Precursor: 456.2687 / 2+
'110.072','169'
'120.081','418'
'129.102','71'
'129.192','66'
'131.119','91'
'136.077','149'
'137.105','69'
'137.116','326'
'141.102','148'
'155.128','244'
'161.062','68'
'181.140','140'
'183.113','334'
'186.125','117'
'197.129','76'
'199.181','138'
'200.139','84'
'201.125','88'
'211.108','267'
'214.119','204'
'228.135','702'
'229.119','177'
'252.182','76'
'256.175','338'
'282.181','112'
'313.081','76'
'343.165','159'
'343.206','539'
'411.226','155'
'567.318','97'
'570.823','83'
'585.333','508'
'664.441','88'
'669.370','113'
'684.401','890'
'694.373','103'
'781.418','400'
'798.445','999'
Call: INVELSTK[+8.0142]
Estimated confidence: 0.99
Modifications: a heavy SILAC label on K8
Chemical formula: C33[13C]6H70N8[15N]2O14
Error: +1.5 ppm
Matched intensity: 71%
Protein match: RNA-binding protein 14 (RBM14, Q96PK6)
Residues: 142-149
Ion assignments: 798.445 is y7, 684.401 is y6, 228.135 is b2, 343.206 is y3, 585.333 is y5, 781.418 is y7-NH3, 256.175 is y2, 183.113 is internal-LS-H2O, 137.116 is y1-H2O, 211.108 is b2-NH3, 155.128 is y1, 214.119 is internal-NV, 229.119 is internal-VE, 186.125 is internal-NV-CO, 567.318 is y5-H2O, 201.125 is internal-LS, 200.139 is a2

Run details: The material is from Homo sapiens. The sample: strain: SNU-1; material: cells; health: stomach cancer; fraction: fraction 7. Digestion was done with trypsin. For these measurements the instrument was Q Exactive and fragmentation was done by HCD.